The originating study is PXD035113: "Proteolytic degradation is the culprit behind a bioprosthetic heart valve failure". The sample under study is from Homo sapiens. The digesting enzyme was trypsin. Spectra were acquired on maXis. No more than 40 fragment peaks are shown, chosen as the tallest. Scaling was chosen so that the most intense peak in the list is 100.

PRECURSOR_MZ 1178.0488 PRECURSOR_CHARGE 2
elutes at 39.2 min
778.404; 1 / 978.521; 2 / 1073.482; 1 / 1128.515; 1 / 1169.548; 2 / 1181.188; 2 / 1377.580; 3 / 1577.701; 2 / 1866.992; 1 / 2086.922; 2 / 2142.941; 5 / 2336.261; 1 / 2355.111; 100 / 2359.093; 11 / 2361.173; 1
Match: VLGPYTFSIC(cam)DTSNFSDYIR
Confidence: 0.60
Assigned peaks:
* 778.404 = b(7)
* 978.521 = b(9)
* 1128.515 = y(19)(2+)
* 1169.548 = p-NH3(2+)
* 1377.580 = y(11)
* 1577.701 = y(13)
* 2142.941 = y(18)